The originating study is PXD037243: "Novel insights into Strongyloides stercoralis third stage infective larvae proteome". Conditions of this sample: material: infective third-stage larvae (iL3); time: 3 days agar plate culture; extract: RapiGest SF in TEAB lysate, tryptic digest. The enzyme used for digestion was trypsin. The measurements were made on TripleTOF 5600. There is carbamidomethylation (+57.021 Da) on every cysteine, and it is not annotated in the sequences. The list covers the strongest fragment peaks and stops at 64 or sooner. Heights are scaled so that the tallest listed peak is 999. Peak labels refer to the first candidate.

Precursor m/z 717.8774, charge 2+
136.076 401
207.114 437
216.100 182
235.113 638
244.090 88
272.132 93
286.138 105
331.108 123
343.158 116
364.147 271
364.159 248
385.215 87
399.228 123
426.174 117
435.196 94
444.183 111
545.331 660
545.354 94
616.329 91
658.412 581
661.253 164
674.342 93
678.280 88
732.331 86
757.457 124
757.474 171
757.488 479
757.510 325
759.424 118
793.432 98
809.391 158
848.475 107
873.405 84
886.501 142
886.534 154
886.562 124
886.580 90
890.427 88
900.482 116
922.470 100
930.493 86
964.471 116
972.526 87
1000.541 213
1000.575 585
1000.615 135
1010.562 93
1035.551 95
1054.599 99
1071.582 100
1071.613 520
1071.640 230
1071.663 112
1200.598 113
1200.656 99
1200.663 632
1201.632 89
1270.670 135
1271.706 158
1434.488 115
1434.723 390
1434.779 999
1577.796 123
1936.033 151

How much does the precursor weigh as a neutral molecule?
1433.740 Da, the result of (m/z minus 1.00728) times 2.

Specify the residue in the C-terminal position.
K, that is, lysine.

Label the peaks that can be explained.
y5	545.331
y6	658.412
y7	757.488
y8	886.534
y9	1000.575
y10	1071.613
y11	1200.656
y12	1271.706
b2	235.113
b3	364.147
b4	435.196
b6	678.280
b8	890.427
y10-NH3	1054.599
b6-NH3	661.253
b8-NH3	873.405
a2	207.114
int(EVLG)	399.228
immonium Y	136.076

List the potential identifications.
YAEANEVLGDIIK (0.99)